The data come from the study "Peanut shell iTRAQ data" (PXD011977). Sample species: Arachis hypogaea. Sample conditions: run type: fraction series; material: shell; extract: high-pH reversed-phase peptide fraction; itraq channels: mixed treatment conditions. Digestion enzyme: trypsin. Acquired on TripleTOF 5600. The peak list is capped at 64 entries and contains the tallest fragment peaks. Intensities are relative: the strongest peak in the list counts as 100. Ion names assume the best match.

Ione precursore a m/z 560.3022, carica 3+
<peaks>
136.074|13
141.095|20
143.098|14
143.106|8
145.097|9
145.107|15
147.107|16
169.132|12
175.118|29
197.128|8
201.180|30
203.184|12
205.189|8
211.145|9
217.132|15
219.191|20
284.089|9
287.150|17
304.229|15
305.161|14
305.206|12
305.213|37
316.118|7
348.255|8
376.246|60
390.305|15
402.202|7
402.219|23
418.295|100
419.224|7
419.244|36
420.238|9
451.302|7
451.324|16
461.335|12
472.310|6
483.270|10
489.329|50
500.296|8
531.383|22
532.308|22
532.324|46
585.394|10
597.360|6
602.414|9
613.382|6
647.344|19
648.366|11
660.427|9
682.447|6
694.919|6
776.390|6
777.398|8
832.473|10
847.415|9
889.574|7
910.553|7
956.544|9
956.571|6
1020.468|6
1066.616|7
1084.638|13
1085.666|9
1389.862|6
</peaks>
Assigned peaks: b1 (418.295), y4 (532.324), tag ion (305.213), y3 (419.244), y1 (175.118), y3-NH3 (402.219), b2 (531.383), y5 (647.344), a1 (390.305), y2-NH3 (305.161), b5 (832.473), y7 (847.415), b3 (660.427), y6 (776.390)
Peptide matches:
1) (+304.21)-IIEGDAEDLPFR [99%]
Mods: an iTRAQ 8-plex tag on the N-terminus; Elemental formula: C68[13C]7H119N18[15N]O24; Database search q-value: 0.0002; Neutral mass: 1677.885 Da